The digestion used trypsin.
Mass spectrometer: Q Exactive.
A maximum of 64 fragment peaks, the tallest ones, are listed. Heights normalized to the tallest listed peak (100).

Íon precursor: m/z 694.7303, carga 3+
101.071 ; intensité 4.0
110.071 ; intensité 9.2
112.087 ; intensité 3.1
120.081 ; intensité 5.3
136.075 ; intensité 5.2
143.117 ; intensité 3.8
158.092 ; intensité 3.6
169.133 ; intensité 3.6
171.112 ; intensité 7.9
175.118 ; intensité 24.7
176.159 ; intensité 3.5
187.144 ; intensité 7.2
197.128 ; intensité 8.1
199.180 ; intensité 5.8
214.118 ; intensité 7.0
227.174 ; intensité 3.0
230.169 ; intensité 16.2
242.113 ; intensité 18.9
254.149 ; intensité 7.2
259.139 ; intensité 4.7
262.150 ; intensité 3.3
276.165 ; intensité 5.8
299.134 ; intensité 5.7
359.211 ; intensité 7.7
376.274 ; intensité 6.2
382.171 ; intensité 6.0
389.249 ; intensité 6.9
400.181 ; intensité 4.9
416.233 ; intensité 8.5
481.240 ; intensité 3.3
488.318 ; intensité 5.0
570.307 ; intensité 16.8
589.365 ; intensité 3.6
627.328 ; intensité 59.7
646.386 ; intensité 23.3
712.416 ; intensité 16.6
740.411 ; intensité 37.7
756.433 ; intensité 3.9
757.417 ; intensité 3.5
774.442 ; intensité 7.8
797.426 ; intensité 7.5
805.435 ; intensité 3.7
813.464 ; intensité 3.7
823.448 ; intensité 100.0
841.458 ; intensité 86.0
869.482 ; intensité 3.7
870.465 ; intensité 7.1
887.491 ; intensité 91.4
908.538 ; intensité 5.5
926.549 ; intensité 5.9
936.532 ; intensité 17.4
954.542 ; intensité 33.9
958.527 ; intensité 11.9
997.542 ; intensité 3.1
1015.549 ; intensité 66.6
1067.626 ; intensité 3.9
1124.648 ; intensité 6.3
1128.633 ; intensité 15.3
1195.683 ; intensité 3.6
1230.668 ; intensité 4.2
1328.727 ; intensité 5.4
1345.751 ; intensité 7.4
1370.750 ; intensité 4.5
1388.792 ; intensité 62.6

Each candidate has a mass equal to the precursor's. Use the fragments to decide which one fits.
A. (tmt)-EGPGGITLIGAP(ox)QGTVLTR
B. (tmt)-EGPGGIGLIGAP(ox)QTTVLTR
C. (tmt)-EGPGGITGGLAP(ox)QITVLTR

Option A. Count the b and y ions that match: 21 for A, 11 for B and 11 for C.

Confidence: 0.90
Interpreted peaks:
- b7-H2O, 823.448
- y8, 887.491
- b7, 841.458
- y10, 1015.549
- b5, 627.328
- b6, 740.411
- b8, 954.542
- y1, 175.118
- y6, 646.386
- int P(ox)Q, 242.113
- b8-H2O, 936.532
- b4, 570.307
- a6, 712.416
- tag ion, 230.169
- y11, 1128.633
- y9, 958.527
- b2, 416.233
- int GI, 171.112
- y7, 774.442
- b1, 359.211
- y8-NH3, 870.465
- int P(ox)Q-CO, 214.118
- y3, 389.249
- b10, 1124.648
- a8, 926.549
- int LI-CO, 199.180
- y2, 276.165
- int P(ox)QG, 299.134
- y4, 488.318
- int P(ox)QGT, 400.181
- y2-NH3, 259.139
- imm. Q, 101.071
- y7-H2O, 756.433
- b9, 1067.626
- int GI-CO, 143.117
- y8-H2O, 869.482
- a7, 813.464
- y1-NH3, 158.092
- b11, 1195.683
- y5, 589.365
- y7-NH3, 757.417
- imm. R-NH3, 112.087
- y10-H2O, 997.542
- int LI, 227.174